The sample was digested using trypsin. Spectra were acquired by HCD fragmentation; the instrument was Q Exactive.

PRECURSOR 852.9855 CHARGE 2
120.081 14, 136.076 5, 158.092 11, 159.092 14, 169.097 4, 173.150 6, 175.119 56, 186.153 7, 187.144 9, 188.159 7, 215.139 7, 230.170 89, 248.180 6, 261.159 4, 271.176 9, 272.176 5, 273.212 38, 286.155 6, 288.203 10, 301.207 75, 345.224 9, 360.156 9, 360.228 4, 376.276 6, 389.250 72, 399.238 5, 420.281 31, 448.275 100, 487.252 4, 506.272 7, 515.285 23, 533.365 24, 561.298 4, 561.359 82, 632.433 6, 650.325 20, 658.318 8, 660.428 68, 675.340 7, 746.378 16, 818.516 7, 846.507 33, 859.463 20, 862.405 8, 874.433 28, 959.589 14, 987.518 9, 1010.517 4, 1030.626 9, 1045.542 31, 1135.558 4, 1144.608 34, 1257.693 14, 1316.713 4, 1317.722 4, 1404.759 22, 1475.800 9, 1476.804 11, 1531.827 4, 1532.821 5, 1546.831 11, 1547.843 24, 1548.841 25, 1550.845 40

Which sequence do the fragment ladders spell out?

The precursor's neutral mass is 1703.956 Da, given m/z 852.9855 and charge 2+.

Start at 19.018 (water plus a proton) and follow the y series from the C-terminus:
y1 175.119: +156.101 = R
y2 288.203: +113.084 = L/I
y3 389.250: +101.047 = T
y5 561.298: +172.048 = a mass that would fit D + G
y6 675.340: +114.042 = N
y7 746.378: +71.038 = A
y8 859.463: +113.085 = L/I
y9 1045.542: +186.079 = W
y10 1144.608: +99.066 = V
y11 1257.693: +113.085 = L/I
y12 1404.759: +147.066 = F
From the last y ion to the whole peptide (MH+): 300.20 = A with the terminal +229.16

b-ion series, N-terminus onward, starting at 1.007 (a proton):
b1 301.207: +300.200 = A with the terminal +229.16
b2 448.275: +147.068 = F
b3 561.359: +113.084 = L/I
b4 660.428: +99.069 = V
b5 846.507: +186.079 = W
b6 959.589: +113.082 = L/I
b7 1030.626: +71.037 = A
b(n) 1316.713: +286.087 = a gap (residues unknown)
The gap from the last b ion to the whole peptide (MH+, less water) is 370.24, which corresponds to a gap (residues unknown)

Reading, N- to C-terminus: [+229.1629]-AFLVWLAN[172.048]TLR (unresolved stretches are given as masses). Mass does not tell L from I, so L stands for either.

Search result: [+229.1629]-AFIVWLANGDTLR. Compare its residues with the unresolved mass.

172.048: GD, 172.048 by calculation
Peptide mass: 1703.956 Da (calculated).

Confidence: very high
Assignments:
  175.119 y1
  288.203 y2
  389.250 y3
  561.298 y5
  675.340 y6
  746.378 y7
  859.463 y8
  1045.542 y9
  1144.608 y10
  1257.693 y11
  1404.759 y12
  301.207 b1
  448.275 b2
  561.359 b3
  660.428 b4
  846.507 b5
  959.589 b6
  1030.626 b7
  1316.713 b10
  158.092 y1-NH3
  271.176 y2-NH3
  487.252 y4-NH3
  658.318 y6-NH3
  273.212 a1
  420.281 a2
  533.365 a3
  632.433 a4
  818.516 a5
  187.144 int. TL-CO
  215.139 int. TL
  261.159 int. FI
  286.155 int. VW
  360.228 int. FIV
  399.238 int. IVW
  120.081 imm F
  159.092 imm W
  230.170 cleaved tag
  1317.722 b10 isotope